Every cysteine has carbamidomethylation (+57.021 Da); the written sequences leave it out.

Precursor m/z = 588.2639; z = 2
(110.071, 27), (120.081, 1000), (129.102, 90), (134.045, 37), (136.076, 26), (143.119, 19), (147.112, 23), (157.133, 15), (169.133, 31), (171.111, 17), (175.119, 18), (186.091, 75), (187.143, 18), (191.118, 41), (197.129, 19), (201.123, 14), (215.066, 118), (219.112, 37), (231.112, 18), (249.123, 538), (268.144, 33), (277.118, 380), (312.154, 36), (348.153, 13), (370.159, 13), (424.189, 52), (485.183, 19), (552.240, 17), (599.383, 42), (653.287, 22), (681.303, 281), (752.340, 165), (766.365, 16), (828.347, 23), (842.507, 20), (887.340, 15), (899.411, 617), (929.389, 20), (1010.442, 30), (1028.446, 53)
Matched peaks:
120.081,imm. F
134.045,y1+
169.133,int PV-CO
191.118,int FA-CO
197.129,int PV
219.112,int FA
249.123,a2+
277.118,b2+
348.153,int EFA
424.189,b3+
485.183,y4+
681.303,y6+
752.340,y7+
828.347,b7+
899.411,y8+
929.389,b8+
1010.442,y9-H2O+
1028.446,y9+
Shortlist:
  FEFAPVDTID with a sodium ion in place of a proton (+21.982 Da) (unlocalised) [0.90]

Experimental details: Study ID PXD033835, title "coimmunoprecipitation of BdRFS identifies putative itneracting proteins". The sample was obtained from Brachypodium distachyon. Recorded for this sample: material: leaf; health: healthy; extract: co-immunoprecipitation eluate, in-gel trypsin digest. Proteins were proteolysed with trypsin. Instrument of acquisition: Q Exactive HF. The software merged each recognised isotope cluster into one peak at charge 1.